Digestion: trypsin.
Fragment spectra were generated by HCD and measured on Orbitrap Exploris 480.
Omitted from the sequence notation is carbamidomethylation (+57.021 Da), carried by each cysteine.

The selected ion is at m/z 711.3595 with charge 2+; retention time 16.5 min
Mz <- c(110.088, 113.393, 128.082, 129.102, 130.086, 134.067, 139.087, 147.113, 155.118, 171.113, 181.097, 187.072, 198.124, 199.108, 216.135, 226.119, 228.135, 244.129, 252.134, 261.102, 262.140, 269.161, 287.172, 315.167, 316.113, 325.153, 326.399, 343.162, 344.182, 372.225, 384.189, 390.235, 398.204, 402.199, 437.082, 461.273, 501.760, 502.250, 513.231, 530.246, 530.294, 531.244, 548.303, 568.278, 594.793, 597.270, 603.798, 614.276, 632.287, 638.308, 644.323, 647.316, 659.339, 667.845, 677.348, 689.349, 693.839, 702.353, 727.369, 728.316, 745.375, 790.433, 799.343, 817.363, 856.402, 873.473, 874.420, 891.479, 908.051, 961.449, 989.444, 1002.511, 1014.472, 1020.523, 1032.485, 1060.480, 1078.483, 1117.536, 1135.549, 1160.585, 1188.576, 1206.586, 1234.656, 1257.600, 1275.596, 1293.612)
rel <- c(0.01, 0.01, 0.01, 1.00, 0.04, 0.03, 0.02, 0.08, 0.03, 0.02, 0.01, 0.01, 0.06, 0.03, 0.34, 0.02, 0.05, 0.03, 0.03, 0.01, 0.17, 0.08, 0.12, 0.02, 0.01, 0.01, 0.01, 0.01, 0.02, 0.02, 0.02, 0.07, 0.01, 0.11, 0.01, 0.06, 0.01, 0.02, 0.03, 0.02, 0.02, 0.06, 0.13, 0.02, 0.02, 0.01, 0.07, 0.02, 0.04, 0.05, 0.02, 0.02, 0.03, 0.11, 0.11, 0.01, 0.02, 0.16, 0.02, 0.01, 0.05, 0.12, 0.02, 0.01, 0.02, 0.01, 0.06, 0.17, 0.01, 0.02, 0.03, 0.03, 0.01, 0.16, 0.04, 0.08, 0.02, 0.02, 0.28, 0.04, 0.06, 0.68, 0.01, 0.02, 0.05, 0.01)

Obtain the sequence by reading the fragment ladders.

Precursor m/z 711.3595 at 2+ works out to 1420.704 Da neutral mass.

The y ladder begins at 19.018 (water plus a proton) and is read from the C-terminus:
y1 147.113: +128.095 = K
y2 262.140: +115.027 = D
y3 390.235: +128.095 = K
y4 461.273: +71.038 = A
y5 548.303: +87.030 = S
y6 677.348: +129.045 = E
y7 790.433: +113.085 = L/I
y8 891.479: +101.046 = T
y9 1020.523: +129.044 = E
y10 1135.549: +115.026 = D
y11 1206.586: +71.037 = A
Gap between the last y ion and the whole peptide (MH+): 215.13 = a mass that would fit K + S

b ladder from the N-terminus, baseline proton = 1.007:
b2 216.135: +215.128 = a mass that would fit K + S
b3 287.172: +71.037 = A
b4 402.199: +115.027 = D
b5 531.244: +129.045 = E
b6 632.287: +101.043 = T
b7 745.375: +113.088 = L/I
b8 874.420: +129.045 = E
b9 961.449: +87.029 = S
b10 1032.485: +71.036 = A
b11 1160.585: +128.100 = K
From the last b ion to the whole peptide (MH+ - H2O): 243.12 = a mass that would fit D + K, or G + W, or R + S

Combined: (215.128 Da)ADETLESAKDK. These steps give only the mass of each gap. Mass does not tell L from I, so L stands for either.

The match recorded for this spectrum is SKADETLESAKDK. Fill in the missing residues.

215.128 = SK (calculated 215.127)
Peptide mass: 1420.705 Da (calculated).

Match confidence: 99%
Peak annotations: 147.113 = y1 +K, 262.140 = y2 +D, 390.235 = y3 +K, 461.273 = y4 +A, 548.303 = y5 +S, 677.348 = y6 +E, 790.433 = y7 +L, 891.479 = y8 +T, 1020.523 = y9 +E, 1135.549 = y10 +D, 568.278 = y10++, 1206.586 = y11 +A, 603.798 = y11++, 667.845 = y12++ +K, 216.135 = b2 +SK, 287.172 = b3 +A, 402.199 = b4 +D, 531.244 = b5 +E, 632.287 = b6 +T, 745.375 = b7 +L, 874.420 = b8 +E, 961.449 = b9 +S, 1032.485 = b10 +A, 1160.585 = b11 +K, 638.308 = b12++ +D, 129.102 = y1-H2O, 130.086 = y1-NH3, 244.129 = y2-H2O, 372.225 = y3-H2O, 530.294 = y5-H2O, 659.339 = y6-H2O, 873.473 = y8-H2O, 1002.511 = y9-H2O, 501.760 = y9-H2O++, 502.250 = y9-NH3++, 1117.536 = y10-H2O, 1188.576 = y11-H2O, 594.793 = y11-H2O++, 198.124 = b2-H2O, 199.108 = b2-NH3, 269.161 = b3-H2O, 384.189 = b4-H2O, 513.231 = b5-H2O, 614.276 = b6-H2O, 727.369 = b7-H2O, 856.402 = b8-H2O, 1014.472 = b10-H2O, 1257.600 = b12-H2O, 702.353 = parent-H2O++, 187.072 = int AD, 315.167 = int KAD, 316.113 = int ADE, 344.182 = int ETL